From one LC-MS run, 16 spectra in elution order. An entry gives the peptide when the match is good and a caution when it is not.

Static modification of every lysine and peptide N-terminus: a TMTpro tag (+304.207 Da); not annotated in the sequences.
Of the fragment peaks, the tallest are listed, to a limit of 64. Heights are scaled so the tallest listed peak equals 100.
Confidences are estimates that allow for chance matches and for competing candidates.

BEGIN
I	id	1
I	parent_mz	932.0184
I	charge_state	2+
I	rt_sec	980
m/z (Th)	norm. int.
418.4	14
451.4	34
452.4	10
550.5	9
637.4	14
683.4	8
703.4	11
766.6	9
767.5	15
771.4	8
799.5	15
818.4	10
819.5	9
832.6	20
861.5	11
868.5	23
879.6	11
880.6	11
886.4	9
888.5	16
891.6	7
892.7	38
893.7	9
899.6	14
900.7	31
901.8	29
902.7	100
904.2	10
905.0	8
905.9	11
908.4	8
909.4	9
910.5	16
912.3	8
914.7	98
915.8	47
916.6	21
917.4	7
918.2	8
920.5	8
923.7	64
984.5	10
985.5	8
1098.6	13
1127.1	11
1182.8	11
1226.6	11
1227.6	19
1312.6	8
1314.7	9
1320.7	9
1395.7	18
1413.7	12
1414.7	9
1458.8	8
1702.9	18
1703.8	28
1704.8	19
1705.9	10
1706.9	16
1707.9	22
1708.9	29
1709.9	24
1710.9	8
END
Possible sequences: {"TFESSQIESVK": "90%"}
Modified residues: only the fixed ones | Molecular formula: C70[13C]14H137N15[15N]4O27 | From protein: Zinc finger CCCH domain-containing protein 13 (ZC3H13, Q5T200) | Species: Homo sapiens | Precursor neutral mass: 1862.022 Da
Ions assigned:
  451.4 y1
  452.4 y1 isotope
  550.5 y2
  637.4 y3
  766.6 y4
  861.5 y5-H2O
  879.6 y5
  984.5 b6
  1226.6 b8
  1395.7 b10-NH3

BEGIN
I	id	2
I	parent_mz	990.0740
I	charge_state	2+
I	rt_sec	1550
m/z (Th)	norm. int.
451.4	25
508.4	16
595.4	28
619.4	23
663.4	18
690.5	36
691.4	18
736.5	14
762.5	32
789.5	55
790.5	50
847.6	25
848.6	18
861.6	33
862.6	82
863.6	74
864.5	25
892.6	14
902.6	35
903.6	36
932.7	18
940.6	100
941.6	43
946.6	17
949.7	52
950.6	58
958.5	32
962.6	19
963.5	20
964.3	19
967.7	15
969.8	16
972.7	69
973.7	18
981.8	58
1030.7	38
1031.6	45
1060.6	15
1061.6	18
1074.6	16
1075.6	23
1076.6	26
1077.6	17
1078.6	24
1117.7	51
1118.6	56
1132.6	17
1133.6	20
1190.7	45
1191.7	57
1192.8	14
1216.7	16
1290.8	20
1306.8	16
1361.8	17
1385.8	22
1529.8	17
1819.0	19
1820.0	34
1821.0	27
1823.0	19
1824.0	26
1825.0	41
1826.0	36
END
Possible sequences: {"NAEAVLQSPGLSGK": "99%"}
Modified residues: only the fixed ones | Molecular formula: C74[13C]14H149N19[15N]4O27 | From protein: Protein flightless-1 homolog (FLII, Q13045) | Species: Homo sapiens | Precursor neutral mass: 1978.133 Da
Ions assigned:
  451.4 y1
  508.4 y2
  595.4 y3
  619.4 b3
  690.5 b4
  789.5 b5
  862.6 y6
  902.6 b6
  949.7 y7
  1030.7 b7
  1060.6 y8-NH3
  1077.6 y8
  1117.7 b8
  1190.7 y9

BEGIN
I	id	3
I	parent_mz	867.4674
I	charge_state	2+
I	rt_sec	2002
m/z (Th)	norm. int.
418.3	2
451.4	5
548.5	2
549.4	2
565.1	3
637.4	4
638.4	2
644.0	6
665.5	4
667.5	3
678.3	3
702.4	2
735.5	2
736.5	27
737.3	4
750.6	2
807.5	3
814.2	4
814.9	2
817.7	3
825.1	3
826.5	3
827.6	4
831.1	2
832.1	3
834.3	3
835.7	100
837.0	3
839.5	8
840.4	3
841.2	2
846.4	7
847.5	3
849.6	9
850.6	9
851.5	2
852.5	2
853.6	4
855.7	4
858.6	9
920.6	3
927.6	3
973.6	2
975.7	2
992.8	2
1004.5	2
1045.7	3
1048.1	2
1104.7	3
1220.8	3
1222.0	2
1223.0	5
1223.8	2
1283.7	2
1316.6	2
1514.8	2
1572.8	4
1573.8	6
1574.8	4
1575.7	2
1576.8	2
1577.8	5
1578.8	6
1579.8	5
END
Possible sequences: {"LMEEIM(ox)SEK": "90%"}
Modified residues: oxidation on M6 | Molecular formula: C62[13C]14H130N12[15N]4O24S2 | From protein: Probable ATP-dependent RNA helicase DDX5 (DDX5, P17844) | Species: Homo sapiens | Precursor neutral mass: 1732.920 Da
Ions assigned:
  418.3 b1
  451.4 y1
  549.4 b2
  667.5 y3
  678.3 b3
  807.5 b4
  858.6 precursor-H2O^2
  920.6 b5
  927.6 y5
  1283.7 b8
  1316.6 y8

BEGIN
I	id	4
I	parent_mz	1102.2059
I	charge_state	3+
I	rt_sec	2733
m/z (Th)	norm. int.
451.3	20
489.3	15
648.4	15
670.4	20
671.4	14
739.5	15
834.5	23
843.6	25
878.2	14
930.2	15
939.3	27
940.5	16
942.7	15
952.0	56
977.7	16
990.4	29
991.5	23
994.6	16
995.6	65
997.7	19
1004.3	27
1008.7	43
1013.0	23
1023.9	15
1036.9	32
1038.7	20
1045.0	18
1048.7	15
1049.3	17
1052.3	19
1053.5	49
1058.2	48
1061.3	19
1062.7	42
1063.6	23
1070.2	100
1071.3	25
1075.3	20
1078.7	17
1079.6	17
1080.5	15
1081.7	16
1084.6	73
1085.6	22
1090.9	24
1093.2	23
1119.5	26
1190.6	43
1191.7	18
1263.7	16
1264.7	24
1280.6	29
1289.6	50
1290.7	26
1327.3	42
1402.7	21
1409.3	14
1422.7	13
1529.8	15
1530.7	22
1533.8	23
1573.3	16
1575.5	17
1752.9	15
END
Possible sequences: {"LTEESLTSDAANDNHIVAEGVSEESLNR": "99%"}
Modified residues: only the fixed ones | Molecular formula: C130[13C]7H223N37[15N]2O55 | From protein: Tetratricopeptide repeat protein 39C (TTC39C, Q8N584) | Species: Homo sapiens | Precursor neutral mass: 3303.596 Da
Ions assigned:
  489.3 y4
  648.4 b3
  834.5 y7
  843.6 y24^3
  952.0 b15^2
  977.7 y18^2 or b6
  990.4 y9
  991.5 y9 isotope
  1008.7 b16^2
  1013.0 y19^2
  1058.2 b17^2
  1070.2 y20^2
  1078.7 b7
  1084.6 b18-H2O^2
  1119.5 y10
  1190.6 y11
  1191.7 y11 isotope
  1264.7 y24^2
  1280.6 b9
  1289.6 y12
  1290.7 y12 isotope
  1402.7 y13
  1422.7 b11

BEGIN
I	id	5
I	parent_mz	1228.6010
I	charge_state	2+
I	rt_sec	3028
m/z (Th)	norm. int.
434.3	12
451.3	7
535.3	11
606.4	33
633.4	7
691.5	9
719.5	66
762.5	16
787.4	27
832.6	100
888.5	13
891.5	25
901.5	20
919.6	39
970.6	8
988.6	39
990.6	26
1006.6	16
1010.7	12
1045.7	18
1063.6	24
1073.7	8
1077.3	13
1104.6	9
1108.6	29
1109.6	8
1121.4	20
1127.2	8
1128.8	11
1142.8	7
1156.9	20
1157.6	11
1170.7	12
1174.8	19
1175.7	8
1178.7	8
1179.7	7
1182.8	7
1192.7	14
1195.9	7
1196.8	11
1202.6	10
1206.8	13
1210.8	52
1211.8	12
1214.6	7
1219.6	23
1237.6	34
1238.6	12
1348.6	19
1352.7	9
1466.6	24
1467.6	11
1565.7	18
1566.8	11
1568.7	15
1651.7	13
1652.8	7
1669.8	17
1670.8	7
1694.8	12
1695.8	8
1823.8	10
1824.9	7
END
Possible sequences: {"GASLEEVNDEGYTPLMEAAR": "90%"}
Modified residues: only the fixed ones | Molecular formula: C98[13C]7H167N25[15N]2O38S | From protein: Ankyrin repeat domain-containing protein 17 (ANKRD17, O75179) | Species: Homo sapiens | Precursor neutral mass: 2455.187 Da
Ions assigned:
  633.4 b4
  762.5 b5
  787.4 y7
  888.5 y8
  891.5 b6
  990.6 b7
  1104.6 b8
  1108.6 y10
  1109.6 y10 isotope
  1202.6 b9-NH3
  1237.6 y11
  1238.6 y11 isotope
  1348.6 b10
  1352.7 y12
  1466.6 y13
  1467.6 y13 isotope
  1565.7 y14
  1566.8 y14 isotope
  1568.7 b12
  1651.7 b13-H2O
  1669.8 b13
  1670.8 b13 isotope
  1694.8 y15
  1695.8 y15 isotope
  1823.8 y16
  1824.9 y16 isotope

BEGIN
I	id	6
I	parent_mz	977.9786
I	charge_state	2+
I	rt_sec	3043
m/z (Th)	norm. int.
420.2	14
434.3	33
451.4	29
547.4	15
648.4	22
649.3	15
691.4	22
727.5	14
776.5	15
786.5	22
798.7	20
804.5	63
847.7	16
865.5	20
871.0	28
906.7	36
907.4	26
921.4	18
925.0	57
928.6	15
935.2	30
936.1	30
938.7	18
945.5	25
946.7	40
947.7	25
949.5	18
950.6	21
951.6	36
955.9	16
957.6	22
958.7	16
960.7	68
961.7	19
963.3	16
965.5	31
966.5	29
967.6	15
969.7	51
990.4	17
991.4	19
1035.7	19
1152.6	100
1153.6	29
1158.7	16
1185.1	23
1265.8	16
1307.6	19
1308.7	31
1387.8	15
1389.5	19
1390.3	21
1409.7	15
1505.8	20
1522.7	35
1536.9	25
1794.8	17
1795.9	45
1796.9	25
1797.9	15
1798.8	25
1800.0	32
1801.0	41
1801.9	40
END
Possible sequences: {"EMLTADNLDIDNMR": "90%"}
Modified residues: only the fixed ones | Molecular formula: C74[13C]7H136N20[15N]2O29S2 | From protein: Pseudouridylate synthase 7 homolog (PUS7, Q96PZ0) | Species: Homo sapiens | Precursor neutral mass: 1953.943 Da
Ions assigned:
  420.2 y3
  434.3 b1
  547.4 b2-H2O
  648.4 y5
  965.5 b6
  990.4 y8
  1307.6 b9

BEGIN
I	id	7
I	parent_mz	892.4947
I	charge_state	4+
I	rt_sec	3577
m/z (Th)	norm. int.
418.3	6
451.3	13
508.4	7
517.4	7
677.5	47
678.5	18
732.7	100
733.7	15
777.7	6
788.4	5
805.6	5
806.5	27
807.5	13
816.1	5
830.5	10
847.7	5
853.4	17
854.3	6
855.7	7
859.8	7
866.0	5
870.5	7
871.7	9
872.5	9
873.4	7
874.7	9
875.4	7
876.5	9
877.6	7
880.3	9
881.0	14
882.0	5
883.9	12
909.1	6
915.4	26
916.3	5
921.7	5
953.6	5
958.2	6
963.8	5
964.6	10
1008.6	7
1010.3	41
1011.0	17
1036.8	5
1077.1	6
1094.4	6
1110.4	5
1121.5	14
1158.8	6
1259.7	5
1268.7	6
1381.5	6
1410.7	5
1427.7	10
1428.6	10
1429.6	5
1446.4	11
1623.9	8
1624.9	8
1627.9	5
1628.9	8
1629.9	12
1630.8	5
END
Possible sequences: {"GVSEAAVLKPSEELPAEATSSVEPEK": "90%"}
Modified residues: only the fixed ones | Molecular formula: C138[13C]21H263N31[15N]6O53 | From protein: SR-related and CTD-associated factor 4 (SCAF4, O95104) | Species: Homo sapiens | Precursor neutral mass: 3565.950 Da
Ions assigned:
  451.3 y1
  677.5 y3
  678.5 y3 isotope
  732.7 b9^2
  788.4 y4-H2O
  806.5 y4
  807.5 y4 isotope
  880.3 b12-H2O^2
  883.9 y19^3
  953.6 b13^2
  964.6 y22^3
  1010.3 b14^2
  1094.4 b16^2
  1158.8 b17^2
  1268.7 y18^2
  1381.5 b22^2
  1629.9 b11-H2O
  1630.8 b11-H2O isotope

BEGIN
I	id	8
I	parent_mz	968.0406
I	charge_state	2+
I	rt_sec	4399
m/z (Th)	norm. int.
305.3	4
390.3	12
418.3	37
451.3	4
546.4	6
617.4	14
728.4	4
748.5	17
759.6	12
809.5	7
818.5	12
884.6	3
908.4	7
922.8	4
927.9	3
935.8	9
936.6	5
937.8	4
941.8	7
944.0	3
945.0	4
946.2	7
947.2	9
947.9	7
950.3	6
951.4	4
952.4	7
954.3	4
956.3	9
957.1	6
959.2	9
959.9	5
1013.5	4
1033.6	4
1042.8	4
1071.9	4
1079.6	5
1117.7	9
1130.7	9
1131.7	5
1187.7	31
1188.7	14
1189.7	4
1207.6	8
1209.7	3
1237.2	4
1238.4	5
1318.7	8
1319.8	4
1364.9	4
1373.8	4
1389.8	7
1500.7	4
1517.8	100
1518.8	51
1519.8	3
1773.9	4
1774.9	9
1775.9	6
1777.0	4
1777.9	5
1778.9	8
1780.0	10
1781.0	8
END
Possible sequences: {"LPGGVQNFPQFSALR": "90%"}
Modified residues: only the fixed ones | Molecular formula: C83[13C]7H140N22[15N]2O23 | From protein: E3 ubiquitin-protein ligase HUWE1 (HUWE1, Q7Z6Z7) | Species: Homo sapiens | Precursor neutral mass: 1934.067 Da
Ions assigned:
  390.3 a1
  418.3 b1
  728.4 b5
  759.6 y14^2
  818.5 y7
  959.2 precursor-H2O^2
  1079.6 y9
  1117.7 b8
  1207.6 y10
  1517.8 y14
  1518.8 y14 isotope

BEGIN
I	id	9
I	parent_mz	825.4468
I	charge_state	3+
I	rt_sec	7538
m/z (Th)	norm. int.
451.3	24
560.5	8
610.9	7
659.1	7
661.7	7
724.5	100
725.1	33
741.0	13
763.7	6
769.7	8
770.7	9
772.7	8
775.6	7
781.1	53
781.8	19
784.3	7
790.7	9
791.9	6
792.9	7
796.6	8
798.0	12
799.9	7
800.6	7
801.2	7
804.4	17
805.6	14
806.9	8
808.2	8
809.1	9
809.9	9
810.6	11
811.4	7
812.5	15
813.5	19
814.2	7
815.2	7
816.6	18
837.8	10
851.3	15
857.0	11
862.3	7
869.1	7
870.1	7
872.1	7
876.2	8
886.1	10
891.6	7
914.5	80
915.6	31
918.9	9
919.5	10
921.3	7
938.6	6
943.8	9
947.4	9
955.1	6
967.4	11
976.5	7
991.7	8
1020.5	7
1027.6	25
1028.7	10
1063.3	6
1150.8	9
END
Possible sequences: {"ELTEGGEVTNLIPDIATELR": "60%", "none of these": "40%"}
Precursor neutral mass: 2473.319 Da
Ions assigned:
  724.5 b11^2
  781.1 b12^2
  891.6 b6
  914.5 y8
  915.6 y8 isotope
  943.8 b15^2
  1020.5 b7
  1027.6 y9
  1028.7 y9 isotope
  1150.8 b19^2

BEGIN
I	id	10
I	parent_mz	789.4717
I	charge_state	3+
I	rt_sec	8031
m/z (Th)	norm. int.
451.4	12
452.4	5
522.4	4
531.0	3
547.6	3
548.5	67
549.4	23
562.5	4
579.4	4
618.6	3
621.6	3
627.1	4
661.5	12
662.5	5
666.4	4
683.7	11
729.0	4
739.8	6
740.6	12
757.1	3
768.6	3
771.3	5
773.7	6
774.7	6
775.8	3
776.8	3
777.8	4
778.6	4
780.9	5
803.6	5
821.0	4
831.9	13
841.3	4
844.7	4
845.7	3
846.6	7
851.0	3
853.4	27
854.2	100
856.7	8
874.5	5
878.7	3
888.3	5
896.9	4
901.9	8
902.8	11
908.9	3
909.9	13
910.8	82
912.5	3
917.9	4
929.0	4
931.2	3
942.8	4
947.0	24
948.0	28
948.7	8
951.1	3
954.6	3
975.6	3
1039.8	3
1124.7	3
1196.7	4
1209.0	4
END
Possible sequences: {"VGSFSQNVELLNLLPK": "90%"}
Modified residues: only the fixed ones | Molecular formula: C96[13C]14H182N22[15N]4O30 | From protein: Caspase-2 (CASP2, P42575) | Species: Homo sapiens | Precursor neutral mass: 2365.393 Da
Ions assigned:
  451.4 y1
  452.4 y1 isotope
  548.5 y2 or b3
  661.5 y3
  662.5 y3 isotope
  683.7 b10^2
  774.7 y4
  775.8 y4 isotope
  853.4 b13^2
  909.9 y13^2 or b14^2

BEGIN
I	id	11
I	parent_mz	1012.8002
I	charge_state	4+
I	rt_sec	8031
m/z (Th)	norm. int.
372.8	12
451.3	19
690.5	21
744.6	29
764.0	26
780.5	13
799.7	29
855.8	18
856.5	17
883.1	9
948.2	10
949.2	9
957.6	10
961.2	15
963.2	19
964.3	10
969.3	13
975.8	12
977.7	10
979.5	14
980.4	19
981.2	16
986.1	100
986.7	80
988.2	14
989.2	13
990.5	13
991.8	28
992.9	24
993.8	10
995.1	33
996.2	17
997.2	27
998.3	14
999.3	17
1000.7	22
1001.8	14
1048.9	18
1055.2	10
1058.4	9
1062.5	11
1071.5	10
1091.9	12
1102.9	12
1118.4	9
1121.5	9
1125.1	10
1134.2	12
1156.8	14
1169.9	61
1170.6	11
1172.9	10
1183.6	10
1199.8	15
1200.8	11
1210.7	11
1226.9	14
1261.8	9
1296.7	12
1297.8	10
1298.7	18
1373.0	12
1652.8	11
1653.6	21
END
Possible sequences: {"GSMVGPFQEAAFALPVSGM(ox)DKPVFTDPPVK": "90%"}
Modified residues: oxidation on M19 | Molecular formula: C167[13C]21H294N36[15N]6O51S2 | From protein: Peptidyl-prolyl cis-trans isomerase NIMA-interacting 4 (PIN4, Q9Y237) | Species: Homo sapiens | Precursor neutral mass: 4047.172 Da
Ions assigned:
  372.8 y4^2
  451.3 y1
  744.6 y4
  980.4 b7
  1121.5 y15^2
  1169.9 y16^2
  1261.8 y18^2
  1652.8 b26^2

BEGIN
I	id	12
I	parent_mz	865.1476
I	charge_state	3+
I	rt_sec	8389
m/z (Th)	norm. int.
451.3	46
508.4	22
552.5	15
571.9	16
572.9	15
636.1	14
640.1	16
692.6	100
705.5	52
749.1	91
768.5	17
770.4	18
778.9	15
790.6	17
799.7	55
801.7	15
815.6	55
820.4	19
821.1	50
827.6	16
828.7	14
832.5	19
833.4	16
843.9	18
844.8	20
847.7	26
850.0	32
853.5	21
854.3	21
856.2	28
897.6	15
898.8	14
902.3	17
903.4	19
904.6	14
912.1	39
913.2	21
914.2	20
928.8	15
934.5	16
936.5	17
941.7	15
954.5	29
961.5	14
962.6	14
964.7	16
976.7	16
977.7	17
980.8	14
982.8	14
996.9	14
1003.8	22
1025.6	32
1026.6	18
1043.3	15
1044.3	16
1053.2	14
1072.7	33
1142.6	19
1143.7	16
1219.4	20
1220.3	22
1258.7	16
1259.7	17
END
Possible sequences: {"IIEELQDLGPQVWSETK": "90%"}
Modified residues: only the fixed ones | Molecular formula: C105[13C]14H191N23[15N]4O36 | From protein: Protein OS-9 (OS9, Q13438) | Species: Homo sapiens | Precursor neutral mass: 2592.421 Da
Ions assigned:
  451.3 y1
  552.5 y2
  640.1 y8^2
  768.5 y4
  820.4 b12^2
  936.5 y5-H2O
  954.5 y5
  1258.7 b8

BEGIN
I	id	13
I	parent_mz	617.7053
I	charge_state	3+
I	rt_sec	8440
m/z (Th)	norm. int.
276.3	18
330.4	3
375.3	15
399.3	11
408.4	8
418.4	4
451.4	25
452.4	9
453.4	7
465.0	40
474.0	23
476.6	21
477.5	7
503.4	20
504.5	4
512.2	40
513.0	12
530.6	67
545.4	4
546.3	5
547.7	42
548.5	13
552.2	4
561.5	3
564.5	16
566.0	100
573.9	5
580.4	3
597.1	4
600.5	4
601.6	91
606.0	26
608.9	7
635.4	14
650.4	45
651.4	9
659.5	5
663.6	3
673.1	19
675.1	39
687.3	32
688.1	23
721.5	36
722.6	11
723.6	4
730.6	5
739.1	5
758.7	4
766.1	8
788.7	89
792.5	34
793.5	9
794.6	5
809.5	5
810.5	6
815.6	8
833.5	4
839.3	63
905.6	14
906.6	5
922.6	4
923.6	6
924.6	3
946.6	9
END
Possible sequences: {"IQLSSLIAAFQVTR": "90%"}
Modified residues: only the fixed ones | Molecular formula: C78[13C]7H144N20[15N]2O23 | From protein: Replication factor C subunit 5 (RFC5, P40937) | Species: Homo sapiens | Precursor neutral mass: 1850.094 Da
Ions assigned:
  276.3 y2
  375.3 y3
  418.4 b1
  474.0 b6^2
  503.4 y4
  504.5 y4 isotope
  530.6 b7^2
  546.3 b2
  566.0 b8^2
  597.1 y11^2
  601.6 b9^2
  650.4 y5
  651.4 y5 isotope
  659.5 b3
  675.1 b10^2
  721.5 y6
  722.6 y6 isotope
  739.1 b11^2
  788.7 b12^2
  792.5 y7
  793.5 y7 isotope
  815.6 b5-H2O
  833.5 b5
  839.3 b13^2
  905.6 y8
  906.6 y8 isotope
  946.6 b6

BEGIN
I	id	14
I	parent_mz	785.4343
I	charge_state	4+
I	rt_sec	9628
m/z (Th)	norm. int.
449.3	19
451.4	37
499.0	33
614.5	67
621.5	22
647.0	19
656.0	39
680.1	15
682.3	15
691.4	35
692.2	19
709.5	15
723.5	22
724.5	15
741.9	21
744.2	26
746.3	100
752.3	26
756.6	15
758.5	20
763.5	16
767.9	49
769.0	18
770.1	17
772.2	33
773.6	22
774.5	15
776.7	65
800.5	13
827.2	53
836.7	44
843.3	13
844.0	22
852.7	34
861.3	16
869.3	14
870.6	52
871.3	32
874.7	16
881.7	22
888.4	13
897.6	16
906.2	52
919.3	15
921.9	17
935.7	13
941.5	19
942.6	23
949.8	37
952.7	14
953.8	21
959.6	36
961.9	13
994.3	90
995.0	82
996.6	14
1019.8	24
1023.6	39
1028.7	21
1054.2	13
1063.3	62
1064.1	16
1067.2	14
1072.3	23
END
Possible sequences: {"VPIPWVSGTSASTPVFGGILSLINEHR": "90%"}
Modified residues: only the fixed ones | Molecular formula: C138[13C]7H229N35[15N]2O40 | From protein: Tripeptidyl-peptidase 1 (TPP1, O14773) | Species: Homo sapiens | Precursor neutral mass: 3137.708 Da
Ions assigned:
  614.5 b3
  776.7 y14^2
  827.2 y15^2
  843.3 b14^2
  870.6 y16^2
  897.6 b5
  906.2 y17^2
  949.8 y18^2
  995.0 b17^2
  996.6 b6
  1028.7 y20^2
  1072.3 y21^2

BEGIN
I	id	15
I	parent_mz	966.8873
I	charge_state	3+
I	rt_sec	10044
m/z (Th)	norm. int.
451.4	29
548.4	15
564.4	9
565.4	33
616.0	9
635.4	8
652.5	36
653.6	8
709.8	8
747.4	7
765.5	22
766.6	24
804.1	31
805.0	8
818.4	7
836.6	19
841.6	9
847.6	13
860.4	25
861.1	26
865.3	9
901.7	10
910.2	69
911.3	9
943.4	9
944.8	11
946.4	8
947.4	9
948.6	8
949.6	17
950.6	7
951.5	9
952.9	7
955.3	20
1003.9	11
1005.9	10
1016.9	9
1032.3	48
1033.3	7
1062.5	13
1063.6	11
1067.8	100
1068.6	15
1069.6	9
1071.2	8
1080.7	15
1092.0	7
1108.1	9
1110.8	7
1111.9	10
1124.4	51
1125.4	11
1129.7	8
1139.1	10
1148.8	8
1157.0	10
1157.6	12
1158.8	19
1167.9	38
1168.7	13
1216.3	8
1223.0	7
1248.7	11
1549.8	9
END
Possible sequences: {"ETQAINSSLSTLGLVIMALSNK": "90%"}
Modified residues: only the fixed ones | Molecular formula: C114[13C]14H222N28[15N]4O40S | From protein: Kinesin-like protein KIFC1 (KIFC1, Q9BW19) | Species: Homo sapiens | Precursor neutral mass: 2897.640 Da
Ions assigned:
  451.4 y1
  548.4 y2-NH3
  565.4 y2
  635.4 a3 or y3-NH3
  652.5 y3
  653.6 y3 isotope
  747.4 y4-H2O
  765.5 y4
  766.6 b12-H2O^2
  804.1 b13^2
  818.4 y5-H2O
  836.6 y5
  847.6 b5
  860.4 b14^2
  910.2 b15^2
  949.6 y6-H2O
  1032.3 b17^2
  1067.8 b18^2
  1080.7 y7
  1124.4 b19^2
  1158.8 b20-H2O^2
  1167.9 b20^2
  1248.7 b9
  1549.8 b12

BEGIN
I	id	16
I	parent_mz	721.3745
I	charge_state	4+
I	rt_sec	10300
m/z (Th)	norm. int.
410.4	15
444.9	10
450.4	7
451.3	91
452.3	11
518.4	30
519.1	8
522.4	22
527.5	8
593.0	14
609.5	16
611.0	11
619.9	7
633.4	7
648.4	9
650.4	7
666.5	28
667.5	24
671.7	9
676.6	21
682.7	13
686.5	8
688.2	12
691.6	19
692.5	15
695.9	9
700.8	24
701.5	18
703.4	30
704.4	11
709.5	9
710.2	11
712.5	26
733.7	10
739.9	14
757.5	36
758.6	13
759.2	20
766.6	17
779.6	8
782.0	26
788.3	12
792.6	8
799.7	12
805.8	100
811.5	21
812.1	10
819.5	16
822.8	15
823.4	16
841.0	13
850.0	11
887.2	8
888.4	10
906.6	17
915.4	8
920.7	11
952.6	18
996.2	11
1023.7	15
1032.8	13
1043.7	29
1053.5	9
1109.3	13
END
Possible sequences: {"DNWVSFMDTMLQMSILGSAK": "99%"}
Modified residues: only the fixed ones | Molecular formula: C115[13C]14H206N26[15N]4O37S3 | From protein: Fatty acid synthase (FASN, P49327) | Species: Homo sapiens | Precursor neutral mass: 2881.469 Da
Ions assigned:
  451.3 y1
  452.3 y1 isotope
  522.4 y2
  527.5 b6^2
  609.5 y3
  619.9 y9^2
  648.4 y4-H2O
  650.4 b8^2
  666.5 y4
  676.6 y10^2
  703.4 b3-NH3
  704.4 b3-NH3 isotope
  757.5 b10-H2O^2
  766.6 b10^2
  779.6 y5
  792.6 y12^2
  819.5 b4
  850.0 y13^2
  887.2 b12^2
  906.6 b5 or y14-H2O^2
  915.4 y14^2
  952.6 b13^2
  996.2 b14^2
  1032.8 y16^2
  1043.7 b15-H2O^2
  1053.5 b6
  1109.3 b16^2

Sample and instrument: The analysed material came from Homo sapiens. Recorded for this sample: strain: HEK293T; material: cultured cells; extract: AHA-labelled newly synthesized proteins, streptavidin enrichment. The peptides come from proteins digested with trypsin. Acquired on Orbitrap Fusion Lumos with CID. MS2 resolution: low (0.5 m/z tolerance).